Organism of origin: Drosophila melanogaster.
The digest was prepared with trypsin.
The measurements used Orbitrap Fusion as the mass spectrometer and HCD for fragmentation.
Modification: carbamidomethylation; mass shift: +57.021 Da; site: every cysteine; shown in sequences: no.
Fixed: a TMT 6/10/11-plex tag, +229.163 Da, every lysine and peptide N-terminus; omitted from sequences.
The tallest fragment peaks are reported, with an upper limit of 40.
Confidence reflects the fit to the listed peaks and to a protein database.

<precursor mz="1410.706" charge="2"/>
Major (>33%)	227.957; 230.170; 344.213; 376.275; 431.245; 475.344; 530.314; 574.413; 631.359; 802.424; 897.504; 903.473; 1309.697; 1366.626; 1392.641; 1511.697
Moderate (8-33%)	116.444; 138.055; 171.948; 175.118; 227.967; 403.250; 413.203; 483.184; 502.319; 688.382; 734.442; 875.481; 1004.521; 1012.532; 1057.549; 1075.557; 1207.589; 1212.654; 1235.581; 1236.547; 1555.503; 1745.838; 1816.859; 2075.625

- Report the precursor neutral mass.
  2819.397 Da, calculated as (m/z − 1.00728) × 2.

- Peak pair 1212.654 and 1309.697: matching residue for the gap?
  With a residue mass of 97.053, proline (P) matches the gap of 97.043.

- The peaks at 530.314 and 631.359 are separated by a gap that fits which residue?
  The gap equals 101.045 and corresponds to threonine (T), which has a residue mass of 101.048.

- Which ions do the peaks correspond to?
  376.275 [y1], 230.170 [intact tag], 431.245 [b2], 1309.697 [y9], 475.344 [y2], 530.314 [b3], 897.504 [y5], 802.424 [b6], 344.213 [b1], 1511.697 [b12], 903.473 [b7], 631.359 [b4], 574.413 [y3], 413.203 [internal PSLD], 734.442 [y4], 1075.557 [b9], 502.319 [a3], 403.250 [a2], 688.382 [b5], 875.481 [a7], 1012.532 [y6], 1004.521 [b8], 1235.581 [b10], 1057.549 [b9-H2O], 1207.589 [a10], 1212.654 [y8], 1745.838 [y12]

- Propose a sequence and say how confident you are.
  NSVTGNTTACFEPSLDYCVVK (prob. 0.99)